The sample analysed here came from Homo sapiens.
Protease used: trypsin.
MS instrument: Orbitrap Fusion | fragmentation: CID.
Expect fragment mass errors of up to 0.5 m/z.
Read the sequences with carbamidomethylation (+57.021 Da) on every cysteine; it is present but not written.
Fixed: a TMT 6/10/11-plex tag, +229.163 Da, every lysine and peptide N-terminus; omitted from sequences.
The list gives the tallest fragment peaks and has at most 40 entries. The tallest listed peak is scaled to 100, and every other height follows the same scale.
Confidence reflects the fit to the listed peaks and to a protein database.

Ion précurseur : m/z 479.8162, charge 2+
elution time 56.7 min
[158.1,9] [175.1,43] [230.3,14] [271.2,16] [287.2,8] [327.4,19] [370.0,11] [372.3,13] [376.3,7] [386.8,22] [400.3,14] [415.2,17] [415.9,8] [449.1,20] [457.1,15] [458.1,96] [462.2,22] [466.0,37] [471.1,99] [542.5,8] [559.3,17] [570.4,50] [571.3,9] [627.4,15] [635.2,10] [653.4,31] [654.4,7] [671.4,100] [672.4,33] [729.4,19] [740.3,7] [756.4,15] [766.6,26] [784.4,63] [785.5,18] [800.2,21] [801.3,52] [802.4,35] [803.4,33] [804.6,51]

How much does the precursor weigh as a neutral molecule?
Neutral mass = 2 × (m/z − 1.00728) = 957.618 Da.

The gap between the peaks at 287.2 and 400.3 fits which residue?
The gap amounts to 113.1; the matching residue is leucine or isoleucine (L/I) at residue mass 113.1.

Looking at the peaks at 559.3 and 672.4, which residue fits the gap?
The spacing of 113.1 matches leucine or isoleucine (L/I), whose residue mass is 113.1.

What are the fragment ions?
175.1 y1, 559.3 y5, 672.4 y6, 287.2 b1, 400.3 b2, 570.4 b4, 671.4 b5, 784.4 b6, 158.1 y1-NH3, 653.4 b5-H2O, 372.3 a2, 271.2 y2-NH3 or y5-H2O^2, 471.1 p-H2O^2, 571.3 b4 isotope, 785.5 b6 isotope

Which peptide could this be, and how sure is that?
GLGLTLR (0.95)

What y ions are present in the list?
y1, y5 and y6.

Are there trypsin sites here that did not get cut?
It has none.

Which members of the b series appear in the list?
b1, b2, b4, b5 and b6.

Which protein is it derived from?
Cap-specific mRNA (nucleoside-2'-O-)-methyltransferase 1 (CMTR1, Q8N1G2), residues 127 to 133.